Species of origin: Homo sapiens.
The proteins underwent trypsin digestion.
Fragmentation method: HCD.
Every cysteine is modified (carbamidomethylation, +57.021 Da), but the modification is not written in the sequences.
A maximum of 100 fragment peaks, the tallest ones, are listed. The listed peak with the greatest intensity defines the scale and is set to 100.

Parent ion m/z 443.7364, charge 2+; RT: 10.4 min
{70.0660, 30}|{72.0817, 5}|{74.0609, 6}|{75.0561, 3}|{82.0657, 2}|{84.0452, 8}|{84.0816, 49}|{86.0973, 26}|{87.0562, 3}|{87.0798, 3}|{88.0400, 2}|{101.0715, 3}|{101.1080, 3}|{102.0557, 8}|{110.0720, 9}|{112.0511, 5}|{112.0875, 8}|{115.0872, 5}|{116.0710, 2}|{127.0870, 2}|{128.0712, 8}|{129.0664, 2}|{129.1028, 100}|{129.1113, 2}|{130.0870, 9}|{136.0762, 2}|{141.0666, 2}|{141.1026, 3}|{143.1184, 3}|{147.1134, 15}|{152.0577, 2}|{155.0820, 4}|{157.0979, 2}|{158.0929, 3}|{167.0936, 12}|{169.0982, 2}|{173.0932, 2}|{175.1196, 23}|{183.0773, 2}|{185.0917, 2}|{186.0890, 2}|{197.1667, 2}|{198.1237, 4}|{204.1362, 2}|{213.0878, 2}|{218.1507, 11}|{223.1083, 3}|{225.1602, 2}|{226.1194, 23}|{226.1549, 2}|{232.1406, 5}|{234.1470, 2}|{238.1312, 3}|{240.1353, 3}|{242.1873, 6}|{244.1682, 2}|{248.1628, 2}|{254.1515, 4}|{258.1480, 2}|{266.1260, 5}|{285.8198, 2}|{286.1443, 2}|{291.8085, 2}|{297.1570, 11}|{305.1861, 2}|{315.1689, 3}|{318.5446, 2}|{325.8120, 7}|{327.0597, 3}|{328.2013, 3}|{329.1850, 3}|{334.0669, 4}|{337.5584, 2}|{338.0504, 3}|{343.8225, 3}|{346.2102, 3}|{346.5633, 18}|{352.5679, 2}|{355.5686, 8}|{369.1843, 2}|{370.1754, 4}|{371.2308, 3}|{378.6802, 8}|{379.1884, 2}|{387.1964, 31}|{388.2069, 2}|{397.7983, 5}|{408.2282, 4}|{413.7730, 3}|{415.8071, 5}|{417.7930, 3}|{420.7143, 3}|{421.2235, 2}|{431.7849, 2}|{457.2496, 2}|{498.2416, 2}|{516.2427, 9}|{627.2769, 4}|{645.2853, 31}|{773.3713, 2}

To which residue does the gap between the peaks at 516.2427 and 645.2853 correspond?
Spacing 129.0426 -> glutamate (E), residue mass 129.0426.

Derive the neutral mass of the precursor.
Neutral mass: 885.458 Da; formula: (m/z − 1.00728) × 2.

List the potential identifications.
LKEEPDR
ID confidence: firm
Alternatives: n/a

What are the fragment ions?
70.0660 (imm(P)); 84.0452 (imm(E-H2O)); 84.0816 (imm(K-NH3)); 86.0973 (imm(L/I)); 88.0400 (imm(D)); 101.1080 (imm(K)); 102.0557 (imm(E)); 112.0875 (imm(R-NH3)); 158.0929 (y1-NH3); 175.1196 (y1); 225.1602 (b2-NH3); 242.1873 (b2); 370.1754 (y3-NH3); 371.2308 (b3); 378.6802 (y6-NH3 2+); 387.1964 (y3); 516.2427 (y4); 627.2769 (y5-H2O); 645.2853 (y5)

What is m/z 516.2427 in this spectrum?
m/z 516.2427 corresponds to y4, i.e. the last 4 residues (EPDR), charge 1+.